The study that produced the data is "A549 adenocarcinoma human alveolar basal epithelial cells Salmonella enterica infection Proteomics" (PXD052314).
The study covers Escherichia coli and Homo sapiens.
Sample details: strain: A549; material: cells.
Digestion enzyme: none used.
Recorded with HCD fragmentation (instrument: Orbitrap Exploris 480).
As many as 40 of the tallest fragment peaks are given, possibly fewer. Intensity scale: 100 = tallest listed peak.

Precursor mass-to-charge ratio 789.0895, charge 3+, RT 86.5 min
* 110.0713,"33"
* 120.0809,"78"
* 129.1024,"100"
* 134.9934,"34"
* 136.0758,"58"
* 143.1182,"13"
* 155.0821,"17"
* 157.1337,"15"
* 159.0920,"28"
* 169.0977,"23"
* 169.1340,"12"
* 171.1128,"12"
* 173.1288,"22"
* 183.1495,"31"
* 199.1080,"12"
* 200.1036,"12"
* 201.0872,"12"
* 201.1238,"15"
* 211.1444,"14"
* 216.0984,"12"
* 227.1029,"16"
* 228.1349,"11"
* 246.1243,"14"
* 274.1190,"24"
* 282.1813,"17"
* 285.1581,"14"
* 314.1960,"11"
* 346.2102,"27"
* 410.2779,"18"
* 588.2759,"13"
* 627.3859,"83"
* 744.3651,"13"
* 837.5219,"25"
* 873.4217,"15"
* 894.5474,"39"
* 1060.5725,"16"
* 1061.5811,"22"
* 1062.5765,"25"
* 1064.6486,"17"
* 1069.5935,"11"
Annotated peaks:
y6	627.39
y9	894.55
Imm-W	159.09
y3	346.21
y8	837.52
b2	274.12
int. PAIK	410.28
y11	1064.65
int. IPA	282.18
b8	873.42
a2	246.12
int. QVG	285.16
b5	588.28
b7	744.37
y2-18	200.10
y2-17	201.09
int. GIG	228.13
y6(2+)	314.20
Top hit: SWSQVGVEPSIMGIGPIPAIKQA 0.90
Calculated monoisotopic mass: 2364.2512 Da
Bond coverage: 9 of 22
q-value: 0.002
Protein match: Acetyl-CoA acetyltransferase, cytosolic (ACAT2, Q9BWD1)
Organism: Homo sapiens
Measured neutral mass: 2364.247 Da
Stretches of unproven order: S1-W2, S3-V5, G6-V7, P9-M12, G13-I14, P16-I17, P18-I20, K21-A23